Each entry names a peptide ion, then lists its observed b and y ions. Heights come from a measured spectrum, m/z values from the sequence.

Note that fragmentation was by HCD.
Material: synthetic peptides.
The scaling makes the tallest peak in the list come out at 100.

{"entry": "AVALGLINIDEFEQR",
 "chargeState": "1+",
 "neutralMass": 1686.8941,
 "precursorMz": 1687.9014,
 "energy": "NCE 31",
 "mz_array": [175.1190, 303.1775, 412.2554, 525.3395, 579.2885, 638.4236, 708.3311],
 "intensity_array": [23, 58, 7, 11, 32, 8, 100],
 "label": ["y1", "y2", "b5", "b6", "y4", "b7", "y5"]}

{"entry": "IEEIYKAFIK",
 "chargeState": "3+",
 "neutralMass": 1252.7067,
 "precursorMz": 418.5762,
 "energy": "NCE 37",
 "mz_array": [147.1128, 204.1363, 243.1339, 260.1969, 303.7023, 372.1765, 385.2340, 407.2653, 441.7760, 478.3024, 485.2606, 506.2973, 570.8186, 606.3973, 769.4607, 847.4560, 882.5447, 1011.5873],
 "intensity_array": [100, 1, 46, 45, 2, 34, 11, 39, 6, 66, 1, 1, 1, 40, 47, 2, 11, 1],
 "label": ["y1", "y3^2+", "b2", "y2", "y5^2+", "b3", "y6^2+", "y3", "y7^2+", "y4", "b4", "y8^2+", "y9^2+", "y5", "y6", "b7", "y7", "y8"]}

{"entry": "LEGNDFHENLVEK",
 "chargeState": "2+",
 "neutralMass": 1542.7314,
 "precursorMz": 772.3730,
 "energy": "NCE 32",
 "mz_array": [147.1128, 243.1339, 276.1554, 300.1554, 375.2238, 434.7298, 471.7012, 488.3079, 508.2640, 528.7227, 529.2253, 565.7775, 585.2647, 602.3508, 622.7990, 651.3097, 676.2937, 699.3203, 715.8309, 731.3934, 813.3526, 868.4523, 942.3952, 1015.5208, 1056.4381, 1130.5476, 1169.5222, 1244.5906, 1268.5906, 1301.6121, 1397.6332, 1430.6547],
 "intensity_array": [72, 79, 100, 14, 44, 11, 2, 15, 14, 13, 25, 10, 10, 30, 9, 81, 3, 4, 38, 49, 26, 71, 21, 37, 51, 24, 46, 8, 27, 47, 14, 5],
 "label": ["y1", "b2", "y2", "b3", "y3", "y7^2+", "b8^2+", "y4", "y8^2+", "b9^2+", "b5", "y9^2+", "b10^2+", "y5", "y10^2+", "y11^2+", "b6", "b12^2+", "y12^2+", "y6", "b7", "y7", "b8", "y8", "b9", "y9", "b10", "y10", "b11", "y11", "b12", "y12"]}

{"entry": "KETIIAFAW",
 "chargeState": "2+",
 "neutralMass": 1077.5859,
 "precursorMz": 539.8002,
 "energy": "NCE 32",
 "mz_array": [205.0972, 258.1448, 276.1343, 328.7025, 359.1925, 423.2027, 472.2766, 494.2398, 585.3607, 656.3978, 803.4662, 874.5033],
 "intensity_array": [100, 6, 53, 3, 3, 3, 8, 2, 13, 44, 36, 30],
 "label": ["y1", "b2", "y2", "b6^2+", "b3", "y3", "b4", "y4", "b5", "b6", "b7", "b8"]}

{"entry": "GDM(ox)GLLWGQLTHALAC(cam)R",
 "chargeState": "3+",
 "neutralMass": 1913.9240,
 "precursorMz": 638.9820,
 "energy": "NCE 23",
 "mz_array": [173.0557, 175.1190, 320.0911, 335.1496, 364.1870, 377.1125, 406.1867, 414.7109, 471.2529, 490.1966, 519.2708, 535.2822, 563.7929, 590.3079, 603.2807, 656.8326, 713.3746, 727.3668, 769.9166, 789.3600, 798.4274, 871.9451, 941.4985, 1126.5786],
 "intensity_array": [3, 1, 13, 1, 3, 6, 3, 3, 4, 24, 3, 5, 65, 4, 20, 100, 96, 3, 13, 10, 44, 5, 2, 1],
 "label": ["b2", "y1", "b3", "y2", "y6^2+", "b4", "y3", "y7^2+", "y8^2+", "b5", "y4", "y9^2+", "y10^2+", "y5", "b6", "y11^2+", "y12^2+", "y6", "y13^2+", "b7", "y14^2+", "y15^2+", "y8", "y10"]}

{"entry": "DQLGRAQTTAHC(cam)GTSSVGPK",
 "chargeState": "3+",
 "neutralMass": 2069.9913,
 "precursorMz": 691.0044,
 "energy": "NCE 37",
 "mz_array": [147.1128, 244.0928, 244.1656, 301.1870, 400.2554, 515.2427, 550.7613, 574.3195, 590.2969, 670.3122, 698.8229, 732.3887, 769.3951, 792.8628, 857.9181, 870.4428, 885.9130, 892.4193, 914.4601, 971.4905, 1029.4781, 1042.5276, 1100.5153, 1179.5865],
 "intensity_array": [20, 50, 53, 95, 18, 46, 7, 10, 15, 17, 9, 63, 12, 8, 10, 10, 7, 100, 15, 23, 30, 95, 13, 13],
 "label": ["y1", "b2", "y2", "y3", "y4", "y10^2+", "y11^2+", "y6", "b11^2+", "b12^2+", "b13^2+", "y8", "b7", "b15^2+", "y17^2+", "b8", "b17^2+", "y9", "y18^2+", "b9", "y10", "b10", "y11", "b11"]}

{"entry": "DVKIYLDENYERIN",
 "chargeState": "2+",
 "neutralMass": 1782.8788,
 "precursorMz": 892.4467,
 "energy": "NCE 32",
 "mz_array": [133.0608, 215.1026, 246.1448, 343.1976, 402.2459, 456.2816, 531.2885, 619.3450, 694.3519, 732.4291, 769.8779, 785.3990, 808.3948, 826.4199, 834.9332, 847.4560, 937.4374, 976.4986, 1052.4644, 1165.5483, 1328.6117, 1441.6958, 1569.7908],
 "intensity_array": [2, 8, 2, 28, 13, 72, 8, 18, 8, 5, 5, 18, 17, 3, 3, 2, 34, 1, 43, 46, 100, 36, 3],
 "label": ["y1", "b2", "y2", "b3", "y3", "b4", "y4", "b5", "y5", "b6", "b12^2+", "y12^2+", "y6", "b13^2+", "y13^2+", "b7", "y7", "b8", "y8", "y9", "y10", "y11", "y12"]}

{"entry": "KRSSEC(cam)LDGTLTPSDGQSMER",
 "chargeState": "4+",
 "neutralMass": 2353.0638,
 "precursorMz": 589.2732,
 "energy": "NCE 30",
 "mz_array": [175.1190, 304.1616, 374.6740, 435.2020, 450.2224, 488.7295, 503.7166, 517.2402, 522.2341, 567.7640, 624.3061, 650.2927, 674.8299, 707.3141, 748.3406, 822.3411, 824.3858, 909.3730, 1006.4258, 1033.4731],
 "intensity_array": [17, 4, 4, 10, 18, 9, 100, 10, 44, 52, 46, 9, 62, 34, 6, 27, 6, 31, 41, 5],
 "label": ["y1", "y2", "b6^2+", "y3", "b12^3+", "b8^2+", "y9^2+", "b9^2+", "y4", "b10^2+", "b11^2+", "y5", "b12^2+", "y6", "b6", "y7", "b15^2+", "y8", "y9", "b9"]}

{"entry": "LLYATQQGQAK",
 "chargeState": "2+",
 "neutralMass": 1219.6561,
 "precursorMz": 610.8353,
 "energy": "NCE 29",
 "mz_array": [147.1128, 218.1499, 227.1754, 380.7010, 390.2387, 403.2299, 416.2196, 461.2758, 497.7513, 531.2885, 554.2933, 659.3471, 760.3948, 831.4319, 994.4952, 1074.5579, 1107.5793],
 "intensity_array": [11, 7, 44, 5, 12, 16, 2, 5, 12, 15, 5, 14, 55, 58, 100, 2, 8],
 "label": ["y1", "y2", "b2", "y7^2+", "b3", "y4", "y8^2+", "b4", "y9^2+", "y5", "y10^2+", "y6", "y7", "y8", "y9", "b10", "y10"]}